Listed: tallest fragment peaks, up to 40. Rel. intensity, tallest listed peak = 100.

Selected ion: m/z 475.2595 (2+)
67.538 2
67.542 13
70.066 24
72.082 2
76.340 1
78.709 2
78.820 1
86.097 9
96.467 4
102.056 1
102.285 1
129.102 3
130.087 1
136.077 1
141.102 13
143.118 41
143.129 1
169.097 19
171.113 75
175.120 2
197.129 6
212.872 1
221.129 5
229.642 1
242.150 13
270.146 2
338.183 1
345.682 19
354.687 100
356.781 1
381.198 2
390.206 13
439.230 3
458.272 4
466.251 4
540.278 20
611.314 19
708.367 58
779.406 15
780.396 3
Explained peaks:
m/z 175.120: y(1) +R
m/z 338.183: y(2) +Y
m/z 439.230: y(3) +T
m/z 540.278: y(4) +T
m/z 611.314: y(5) +A
m/z 708.367: y(6) +P
m/z 354.687: y(6)++
m/z 779.406: y(7) +A
m/z 390.206: y(7)++
m/z 171.113: b(2) +GL
m/z 242.150: b(3) +A
m/z 345.682: y(6)-H2O++
m/z 381.198: y(7)-H2O++
m/z 143.118: a(2)
m/z 466.251: parent-H2O++
m/z 141.102: int. AP-CO
m/z 169.097: int. AP
m/z 270.146: int. PAT
m/z 70.066: imm. P
m/z 86.097: imm. L/I
m/z 136.077: imm. Y
Shortlist:
* GLAPATTYR	almost certain
Modifications: none; Molecular formula: C42H68N12O13; Calculated monoisotopic mass: 948.5029 Da; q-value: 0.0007; Source protein: Fibronectin type-III domain-containing protein (WBGene00107389, A0A8R1UDF7); Protein's organism: Pristionchus pacificus; Measured neutral mass: 948.504 Da

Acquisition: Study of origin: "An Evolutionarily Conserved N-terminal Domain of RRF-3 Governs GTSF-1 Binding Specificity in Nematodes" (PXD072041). The study covers Caenorhabditis briggsae and Pristionchus pacificus. Gravid adult lysate immunoprecipitation; short SDS-PAGE run, in-gel trypsin digestion, StageTip desalting; nano-LC C18 94 min gradient on Q Exactive Plus, top 10 data-dependent acquisition, label-free quantification with MaxQuant. The sample: material: whole animals (gravid adults); genotype: wild type; treatment: IgG control (rabbit IgG); time: adult; extract: immunoprecipitation. Peptides were produced with trypsin as the protease. Setup: Q Exactive Plus, HCD.